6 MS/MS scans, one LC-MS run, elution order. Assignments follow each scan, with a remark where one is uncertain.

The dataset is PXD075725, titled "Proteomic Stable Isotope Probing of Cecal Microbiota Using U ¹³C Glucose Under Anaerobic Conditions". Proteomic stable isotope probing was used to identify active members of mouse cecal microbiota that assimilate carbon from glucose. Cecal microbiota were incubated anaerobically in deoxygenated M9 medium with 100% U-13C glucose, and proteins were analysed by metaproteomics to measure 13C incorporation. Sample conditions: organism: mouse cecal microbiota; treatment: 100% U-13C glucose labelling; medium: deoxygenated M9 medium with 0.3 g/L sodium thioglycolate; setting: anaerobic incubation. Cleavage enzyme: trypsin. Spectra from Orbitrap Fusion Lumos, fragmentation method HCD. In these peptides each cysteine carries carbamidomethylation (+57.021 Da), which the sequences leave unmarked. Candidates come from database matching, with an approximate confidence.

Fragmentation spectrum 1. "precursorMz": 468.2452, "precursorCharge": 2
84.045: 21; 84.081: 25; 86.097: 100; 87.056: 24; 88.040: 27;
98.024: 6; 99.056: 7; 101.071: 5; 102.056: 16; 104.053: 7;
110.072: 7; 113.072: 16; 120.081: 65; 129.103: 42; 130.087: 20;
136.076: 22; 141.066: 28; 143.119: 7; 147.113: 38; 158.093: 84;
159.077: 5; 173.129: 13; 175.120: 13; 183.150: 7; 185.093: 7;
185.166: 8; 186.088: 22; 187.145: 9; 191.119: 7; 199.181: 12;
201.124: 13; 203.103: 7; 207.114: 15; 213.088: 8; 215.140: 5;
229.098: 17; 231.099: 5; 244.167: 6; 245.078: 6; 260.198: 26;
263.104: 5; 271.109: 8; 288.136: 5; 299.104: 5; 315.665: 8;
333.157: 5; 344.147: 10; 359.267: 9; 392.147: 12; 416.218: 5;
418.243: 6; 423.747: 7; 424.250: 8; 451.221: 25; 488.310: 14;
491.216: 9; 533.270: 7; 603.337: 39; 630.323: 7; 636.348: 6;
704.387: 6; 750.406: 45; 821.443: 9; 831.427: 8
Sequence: NAFDEVLK (confidence 99%)
Fragment assignments:
84.045: 21 = immonium E-H2O; 84.081: 25 = immonium K-NH3; 86.097: 100 = immonium L/I; 87.056: 24 = a1; 88.040: 27 = immonium D;
98.024: 6 = unknown; 99.056: 7 = unknown; 101.071: 5 = unknown; 102.056: 16 = immonium E; 104.053: 7 = unknown;
110.072: 7 = unknown; 113.072: 16 = unknown; 120.081: 65 = immonium F; 129.103: 42 = y1-H2O; 130.087: 20 = y1-NH3;
136.076: 22 = unknown; 141.066: 28 = unknown; 143.119: 7 = unknown; 147.113: 38 = y1; 158.093: 84 = a2;
159.077: 5 = unknown; 173.129: 13 = unknown; 175.120: 13 = unknown; 183.150: 7 = unknown; 185.093: 7 = unknown;
185.166: 8 = unknown; 186.088: 22 = b2; 187.145: 9 = unknown; 191.119: 7 = unknown; 199.181: 12 = unknown;
201.124: 13 = unknown; 203.103: 7 = unknown; 207.114: 15 = unknown; 213.088: 8 = unknown; 215.140: 5 = unknown;
229.098: 17 = unknown; 231.099: 5 = unknown; 244.167: 6 = unknown; 245.078: 6 = internal DE; 260.198: 26 = y2;
263.104: 5 = internal FD; 271.109: 8 = unknown; 288.136: 5 = unknown; 299.104: 5 = unknown; 315.665: 8 = unknown;
333.157: 5 = b3; 344.147: 10 = internal DEV; 359.267: 9 = y3; 392.147: 12 = internal FDE; 416.218: 5 = unknown;
418.243: 6 = unknown; 423.747: 7 = unknown; 424.250: 8 = unknown; 451.221: 25 = unknown; 488.310: 14 = y4;
491.216: 9 = internal FDEV; 533.270: 7 = unknown; 603.337: 39 = y5; 630.323: 7 = unknown; 636.348: 6 = unknown;
704.387: 6 = unknown; 750.406: 45 = y6; 821.443: 9 = y7; 831.427: 8 = unknown

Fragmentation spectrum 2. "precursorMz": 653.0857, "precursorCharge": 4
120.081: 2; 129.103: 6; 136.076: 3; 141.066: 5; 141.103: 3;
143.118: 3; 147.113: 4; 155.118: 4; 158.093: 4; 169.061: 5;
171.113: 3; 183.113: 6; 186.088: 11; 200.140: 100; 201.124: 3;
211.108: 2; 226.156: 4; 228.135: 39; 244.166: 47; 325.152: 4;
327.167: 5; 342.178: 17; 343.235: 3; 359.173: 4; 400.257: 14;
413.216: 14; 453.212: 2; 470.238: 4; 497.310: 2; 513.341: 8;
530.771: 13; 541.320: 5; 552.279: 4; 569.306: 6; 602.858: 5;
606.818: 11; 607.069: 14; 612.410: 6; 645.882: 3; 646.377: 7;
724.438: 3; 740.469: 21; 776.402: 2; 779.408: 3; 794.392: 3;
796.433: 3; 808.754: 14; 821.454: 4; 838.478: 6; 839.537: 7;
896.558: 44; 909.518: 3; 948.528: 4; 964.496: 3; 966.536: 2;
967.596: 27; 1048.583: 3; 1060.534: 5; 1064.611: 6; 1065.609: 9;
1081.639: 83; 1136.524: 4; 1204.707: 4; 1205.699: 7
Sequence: ANPDANVVIKGYADKDTGTAAYNLK (confidence 60%); or other (confidence 40%)
Fragment assignments:
120.081: 2 = unknown; 129.103: 6 = y1-H2O; 136.076: 3 = immonium Y; 141.066: 5 = unknown; 141.103: 3 = unknown;
143.118: 3 = unknown; 147.113: 4 = y1; 155.118: 4 = unknown; 158.093: 4 = a2; 169.061: 5 = b2-NH3;
171.113: 3 = unknown; 183.113: 6 = unknown; 186.088: 11 = b2; 200.140: 100 = unknown; 201.124: 3 = unknown;
211.108: 2 = unknown; 226.156: 4 = unknown; 228.135: 39 = unknown; 244.166: 47 = unknown; 325.152: 4 = unknown;
327.167: 5 = unknown; 342.178: 17 = unknown; 343.235: 3 = unknown; 359.173: 4 = unknown; 400.257: 14 = unknown;
413.216: 14 = unknown; 453.212: 2 = unknown; 470.238: 4 = unknown; 497.310: 2 = unknown; 513.341: 8 = unknown;
530.771: 13 = unknown; 541.320: 5 = unknown; 552.279: 4 = unknown; 569.306: 6 = unknown; 602.858: 5 = unknown;
606.818: 11 = y23(4+); 607.069: 14 = y23(4+) isotope; 612.410: 6 = unknown; 645.882: 3 = unknown; 646.377: 7 = unknown;
724.438: 3 = unknown; 740.469: 21 = unknown; 776.402: 2 = y22(3+); 779.408: 3 = unknown; 794.392: 3 = y15(2+);
796.433: 3 = unknown; 808.754: 14 = y23(3+); 821.454: 4 = unknown; 838.478: 6 = unknown; 839.537: 7 = unknown;
896.558: 44 = unknown; 909.518: 3 = unknown; 948.528: 4 = unknown; 964.496: 3 = unknown; 966.536: 2 = unknown;
967.596: 27 = unknown; 1048.583: 3 = unknown; 1060.534: 5 = unknown; 1064.611: 6 = unknown; 1065.609: 9 = unknown;
1081.639: 83 = unknown; 1136.524: 4 = unknown; 1204.707: 4 = unknown; 1205.699: 7 = unknown

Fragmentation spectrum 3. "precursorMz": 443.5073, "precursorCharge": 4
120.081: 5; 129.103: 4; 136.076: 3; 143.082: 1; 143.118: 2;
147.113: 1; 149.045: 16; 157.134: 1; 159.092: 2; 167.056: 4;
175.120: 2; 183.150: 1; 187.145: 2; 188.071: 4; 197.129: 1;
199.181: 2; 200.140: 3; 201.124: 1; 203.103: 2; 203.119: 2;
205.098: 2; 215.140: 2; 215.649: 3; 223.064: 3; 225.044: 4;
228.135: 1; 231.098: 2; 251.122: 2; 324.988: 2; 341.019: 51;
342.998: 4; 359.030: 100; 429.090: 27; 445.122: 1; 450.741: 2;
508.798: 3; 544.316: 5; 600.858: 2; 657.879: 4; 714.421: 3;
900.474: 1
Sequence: ITEINIAETLKDVRR (confidence 90%)
Fragment assignments:
120.081: 5 = unknown; 129.103: 4 = unknown; 136.076: 3 = unknown; 143.082: 1 = unknown; 143.118: 2 = unknown;
147.113: 1 = unknown; 149.045: 16 = unknown; 157.134: 1 = unknown; 159.092: 2 = unknown; 167.056: 4 = unknown;
175.120: 2 = y1; 183.150: 1 = unknown; 187.145: 2 = a2; 188.071: 4 = unknown; 197.129: 1 = b2-H2O;
199.181: 2 = unknown; 200.140: 3 = unknown; 201.124: 1 = unknown; 203.103: 2 = unknown; 203.119: 2 = unknown;
205.098: 2 = unknown; 215.140: 2 = b2; 215.649: 3 = y3(2+); 223.064: 3 = unknown; 225.044: 4 = unknown;
228.135: 1 = unknown; 231.098: 2 = unknown; 251.122: 2 = unknown; 324.988: 2 = unknown; 341.019: 51 = unknown;
342.998: 4 = unknown; 359.030: 100 = unknown; 429.090: 27 = unknown; 445.122: 1 = unknown; 450.741: 2 = unknown;
508.798: 3 = y8(2+); 544.316: 5 = y9(2+); 600.858: 2 = y10(2+); 657.879: 4 = y11(2+); 714.421: 3 = y12(2+);
900.474: 1 = unknown

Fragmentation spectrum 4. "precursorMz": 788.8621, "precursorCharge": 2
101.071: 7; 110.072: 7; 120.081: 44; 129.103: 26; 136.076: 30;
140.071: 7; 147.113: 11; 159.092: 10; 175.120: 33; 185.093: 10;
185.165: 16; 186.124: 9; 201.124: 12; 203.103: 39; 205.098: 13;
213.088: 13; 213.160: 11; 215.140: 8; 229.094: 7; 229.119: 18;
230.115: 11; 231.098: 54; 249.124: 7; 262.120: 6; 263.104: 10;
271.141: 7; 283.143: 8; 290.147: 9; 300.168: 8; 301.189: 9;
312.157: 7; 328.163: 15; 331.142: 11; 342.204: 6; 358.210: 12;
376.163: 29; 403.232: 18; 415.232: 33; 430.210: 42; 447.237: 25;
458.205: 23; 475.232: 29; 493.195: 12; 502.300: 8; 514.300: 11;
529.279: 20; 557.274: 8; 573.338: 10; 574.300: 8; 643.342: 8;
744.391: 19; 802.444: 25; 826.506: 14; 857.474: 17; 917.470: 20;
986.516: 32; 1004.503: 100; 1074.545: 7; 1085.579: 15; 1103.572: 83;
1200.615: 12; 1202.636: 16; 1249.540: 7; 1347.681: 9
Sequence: IDVPDVMMCNTPGK (confidence 90%)
Fragment assignments:
101.071: 7 = unknown; 110.072: 7 = unknown; 120.081: 44 = unknown; 129.103: 26 = y1-H2O; 136.076: 30 = unknown;
140.071: 7 = unknown; 147.113: 11 = y1; 159.092: 10 = unknown; 175.120: 33 = unknown; 185.093: 10 = unknown;
185.165: 16 = unknown; 186.124: 9 = y2-H2O; 201.124: 12 = a2; 203.103: 39 = unknown; 205.098: 13 = unknown;
213.088: 13 = unknown; 213.160: 11 = unknown; 215.140: 8 = unknown; 229.094: 7 = unknown; 229.119: 18 = b2;
230.115: 11 = unknown; 231.098: 54 = unknown; 249.124: 7 = unknown; 262.120: 6 = unknown; 263.104: 10 = unknown;
271.141: 7 = unknown; 283.143: 8 = unknown; 290.147: 9 = unknown; 300.168: 8 = unknown; 301.189: 9 = y3;
312.157: 7 = unknown; 328.163: 15 = unknown; 331.142: 11 = unknown; 342.204: 6 = unknown; 358.210: 12 = unknown;
376.163: 29 = unknown; 403.232: 18 = unknown; 415.232: 33 = unknown; 430.210: 42 = unknown; 447.237: 25 = unknown;
458.205: 23 = unknown; 475.232: 29 = unknown; 493.195: 12 = unknown; 502.300: 8 = unknown; 514.300: 11 = unknown;
529.279: 20 = unknown; 557.274: 8 = unknown; 573.338: 10 = unknown; 574.300: 8 = unknown; 643.342: 8 = unknown;
744.391: 19 = unknown; 802.444: 25 = unknown; 826.506: 14 = unknown; 857.474: 17 = unknown; 917.470: 20 = unknown;
986.516: 32 = unknown; 1004.503: 100 = unknown; 1074.545: 7 = unknown; 1085.579: 15 = unknown; 1103.572: 83 = unknown;
1200.615: 12 = unknown; 1202.636: 16 = unknown; 1249.540: 7 = y11; 1347.681: 9 = unknown
Probable second peptide in the scan: TEFDVELTEVGPNK (2+), giving b2 231.098, y3 358.210, y4 415.232, b4 493.195, y5 514.300, y6 643.342, y7 744.391, y8 857.474, y9 986.516, y10 1085.579, y11 1200.615, y12 1347.681

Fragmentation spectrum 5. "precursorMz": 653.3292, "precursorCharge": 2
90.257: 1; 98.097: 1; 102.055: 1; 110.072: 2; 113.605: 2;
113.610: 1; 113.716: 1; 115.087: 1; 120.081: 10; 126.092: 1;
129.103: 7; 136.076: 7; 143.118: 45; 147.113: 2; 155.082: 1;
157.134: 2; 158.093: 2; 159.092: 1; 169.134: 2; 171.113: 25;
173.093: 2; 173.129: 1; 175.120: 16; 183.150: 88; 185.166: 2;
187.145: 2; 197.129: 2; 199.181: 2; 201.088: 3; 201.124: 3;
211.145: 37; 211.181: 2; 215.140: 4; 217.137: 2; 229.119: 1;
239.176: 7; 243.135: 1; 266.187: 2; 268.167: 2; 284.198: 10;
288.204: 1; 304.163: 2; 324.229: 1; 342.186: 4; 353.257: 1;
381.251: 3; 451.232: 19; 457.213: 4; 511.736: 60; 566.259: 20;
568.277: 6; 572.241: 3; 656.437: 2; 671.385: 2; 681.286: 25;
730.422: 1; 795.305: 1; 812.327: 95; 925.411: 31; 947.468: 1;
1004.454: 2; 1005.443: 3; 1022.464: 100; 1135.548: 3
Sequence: GLLPIMDDFER (confidence 99%)
Fragment assignments:
90.257: 1 = unknown; 98.097: 1 = unknown; 102.055: 1 = immonium E; 110.072: 2 = unknown; 113.605: 2 = unknown;
113.610: 1 = unknown; 113.716: 1 = unknown; 115.087: 1 = unknown; 120.081: 10 = immonium F; 126.092: 1 = unknown;
129.103: 7 = unknown; 136.076: 7 = unknown; 143.118: 45 = a2; 147.113: 2 = unknown; 155.082: 1 = unknown;
157.134: 2 = unknown; 158.093: 2 = y1-NH3; 159.092: 1 = unknown; 169.134: 2 = unknown; 171.113: 25 = b2;
173.093: 2 = unknown; 173.129: 1 = unknown; 175.120: 16 = y1; 183.150: 88 = internal LP-CO; 185.166: 2 = unknown;
187.145: 2 = unknown; 197.129: 2 = unknown; 199.181: 2 = unknown; 201.088: 3 = unknown; 201.124: 3 = unknown;
211.145: 37 = internal LP; 211.181: 2 = unknown; 215.140: 4 = unknown; 217.137: 2 = unknown; 229.119: 1 = unknown;
239.176: 7 = unknown; 243.135: 1 = unknown; 266.187: 2 = b3-H2O; 268.167: 2 = unknown; 284.198: 10 = b3;
288.204: 1 = unknown; 304.163: 2 = y2; 324.229: 1 = internal LLP; 342.186: 4 = internal PIM; 353.257: 1 = a4;
381.251: 3 = b4; 451.232: 19 = y3; 457.213: 4 = internal PIMD; 511.736: 60 = y8(2+); 566.259: 20 = y4;
568.277: 6 = y9(2+); 572.241: 3 = internal PIMDD; 656.437: 2 = unknown; 671.385: 2 = unknown; 681.286: 25 = y5;
730.422: 1 = unknown; 795.305: 1 = y6-NH3; 812.327: 95 = y6; 925.411: 31 = y7; 947.468: 1 = unknown;
1004.454: 2 = y8-H2O; 1005.443: 3 = y8-NH3; 1022.464: 100 = y8; 1135.548: 3 = y9

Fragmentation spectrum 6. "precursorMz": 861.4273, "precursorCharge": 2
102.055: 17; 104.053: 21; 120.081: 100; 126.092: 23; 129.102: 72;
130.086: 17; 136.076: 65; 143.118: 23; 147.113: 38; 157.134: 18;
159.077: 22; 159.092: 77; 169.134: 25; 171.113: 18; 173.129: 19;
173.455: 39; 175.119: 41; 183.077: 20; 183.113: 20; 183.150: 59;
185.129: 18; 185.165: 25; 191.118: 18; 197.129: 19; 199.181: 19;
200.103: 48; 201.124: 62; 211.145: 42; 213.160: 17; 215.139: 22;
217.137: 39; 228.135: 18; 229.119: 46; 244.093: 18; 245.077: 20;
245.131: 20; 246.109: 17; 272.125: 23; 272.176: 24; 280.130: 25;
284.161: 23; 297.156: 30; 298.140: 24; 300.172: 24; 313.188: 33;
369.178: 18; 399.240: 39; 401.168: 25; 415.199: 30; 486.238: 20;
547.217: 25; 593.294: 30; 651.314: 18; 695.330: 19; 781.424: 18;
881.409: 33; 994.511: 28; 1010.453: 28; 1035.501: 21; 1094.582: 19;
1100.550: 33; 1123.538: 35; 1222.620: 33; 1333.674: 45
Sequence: VGDEVEVFIETLEDK (confidence 90%)
Fragment assignments:
102.055: 17 = immonium E; 104.053: 21 = unknown; 120.081: 100 = immonium F; 126.092: 23 = unknown; 129.102: 72 = a2;
130.086: 17 = y1-NH3; 136.076: 65 = unknown; 143.118: 23 = unknown; 147.113: 38 = y1; 157.134: 18 = unknown;
159.077: 22 = unknown; 159.092: 77 = unknown; 169.134: 25 = unknown; 171.113: 18 = unknown; 173.129: 19 = unknown;
173.455: 39 = unknown; 175.119: 41 = unknown; 183.077: 20 = unknown; 183.113: 20 = unknown; 183.150: 59 = unknown;
185.129: 18 = unknown; 185.165: 25 = unknown; 191.118: 18 = unknown; 197.129: 19 = unknown; 199.181: 19 = unknown;
200.103: 48 = unknown; 201.124: 62 = unknown; 211.145: 42 = unknown; 213.160: 17 = unknown; 215.139: 22 = unknown;
217.137: 39 = unknown; 228.135: 18 = unknown; 229.119: 46 = unknown; 244.093: 18 = unknown; 245.077: 20 = unknown;
245.131: 20 = unknown; 246.109: 17 = unknown; 272.125: 23 = b3; 272.176: 24 = unknown; 280.130: 25 = unknown;
284.161: 23 = unknown; 297.156: 30 = unknown; 298.140: 24 = unknown; 300.172: 24 = unknown; 313.188: 33 = unknown;
369.178: 18 = unknown; 399.240: 39 = unknown; 401.168: 25 = b4; 415.199: 30 = unknown; 486.238: 20 = unknown;
547.217: 25 = unknown; 593.294: 30 = unknown; 651.314: 18 = unknown; 695.330: 19 = unknown; 781.424: 18 = unknown;
881.409: 33 = unknown; 994.511: 28 = y8; 1010.453: 28 = unknown; 1035.501: 21 = unknown; 1094.582: 19 = unknown;
1100.550: 33 = unknown; 1123.538: 35 = unknown; 1222.620: 33 = y10; 1333.674: 45 = unknown